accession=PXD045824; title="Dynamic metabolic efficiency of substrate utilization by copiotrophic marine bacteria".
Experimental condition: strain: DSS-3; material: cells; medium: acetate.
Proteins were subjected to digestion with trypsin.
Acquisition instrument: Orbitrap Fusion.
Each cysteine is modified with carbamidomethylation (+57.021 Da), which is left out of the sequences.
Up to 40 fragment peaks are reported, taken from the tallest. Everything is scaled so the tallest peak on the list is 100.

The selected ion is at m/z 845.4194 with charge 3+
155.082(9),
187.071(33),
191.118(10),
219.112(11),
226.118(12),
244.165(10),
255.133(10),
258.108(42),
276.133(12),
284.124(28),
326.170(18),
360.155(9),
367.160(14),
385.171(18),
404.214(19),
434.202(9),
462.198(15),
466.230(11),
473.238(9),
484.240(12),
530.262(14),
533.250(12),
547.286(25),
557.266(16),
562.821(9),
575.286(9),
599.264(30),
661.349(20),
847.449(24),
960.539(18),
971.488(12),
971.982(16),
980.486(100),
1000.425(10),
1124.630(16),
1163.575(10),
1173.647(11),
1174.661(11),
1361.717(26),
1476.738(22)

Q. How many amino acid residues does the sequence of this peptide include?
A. Its length is 25 residues.

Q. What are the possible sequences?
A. {"GEAFGIPGETVDGMNVLSVKEAGEK": 0.99}

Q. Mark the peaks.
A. y19^2 = 980.486; b3 = 258.108; b2 = 187.071; int PGETVD = 599.264; int PGE = 284.124; y13 = 1361.717; a6 = 547.286; y8 = 847.449; y14 = 1476.738; y6 = 661.349; y4 = 404.214; int PGET = 385.171; y9 = 960.539; y19-NH3^2 = 971.982; b6-H2O = 557.266; b5 = 462.198; int AFG = 276.133; y19-H2O^2 = 971.488; y5 = 533.250; int PGETV = 484.240; y11 iso1 = 1174.661; int AF = 219.112; y11 = 1173.647; int AF-CO = 191.118; b6 = 575.286; int PG = 155.082; a5 = 434.202

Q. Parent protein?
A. Pyruvate dehydrogenase E1 component subunit alpha (pdhA, Q5LR89, Ruegeria pomeroyi), residues 205 to 229.

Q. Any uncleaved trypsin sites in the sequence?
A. The enzyme failed to cut after K20, giving a count of 1.

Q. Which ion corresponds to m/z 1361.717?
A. m/z 1361.717: y13, the last 13 residues (GMNVLSVKEAGEK), charge 1+.

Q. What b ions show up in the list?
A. b2, b3, b5 and b6.